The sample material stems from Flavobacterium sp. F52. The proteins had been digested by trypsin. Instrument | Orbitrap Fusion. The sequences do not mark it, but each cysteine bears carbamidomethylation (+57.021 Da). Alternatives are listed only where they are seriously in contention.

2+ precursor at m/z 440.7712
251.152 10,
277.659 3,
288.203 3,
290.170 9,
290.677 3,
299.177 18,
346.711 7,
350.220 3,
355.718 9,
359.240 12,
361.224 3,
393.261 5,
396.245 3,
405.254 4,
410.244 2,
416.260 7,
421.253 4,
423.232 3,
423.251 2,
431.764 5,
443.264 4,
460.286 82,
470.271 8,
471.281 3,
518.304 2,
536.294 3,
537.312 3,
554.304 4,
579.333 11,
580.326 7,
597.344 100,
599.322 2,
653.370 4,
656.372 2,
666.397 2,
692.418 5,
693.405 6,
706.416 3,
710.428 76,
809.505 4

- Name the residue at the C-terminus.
  R (arginine).

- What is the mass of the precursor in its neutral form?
  With 1.00728 as the proton mass, (m/z − 1.00728) × 2 = 879.528 Da.

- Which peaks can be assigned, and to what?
  288.203 y2 +LR; 359.240 y3 +A; 460.286 y4 +T; 597.344 y5 +H; 299.177 y5^2; 710.428 y6 +L; 355.718 y6^2; 809.505 y7 +V; 405.254 y7^2; 421.253 b4; 706.416 b7 +TAL; 443.264 y4-NH3; 579.333 y5-H2O; 580.326 y5-NH3; 290.170 y5-H2O^2; 692.418 y6-H2O; 693.405 y6-NH3; 346.711 y6-H2O^2; 396.245 y7-H2O^2; 393.261 a4; 431.764 prec-H2O^2; 251.152 internal-LH; 350.220 internal-VLH; 423.232 internal-LHTA

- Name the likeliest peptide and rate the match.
  #1 AVLHTALR, probability 0.99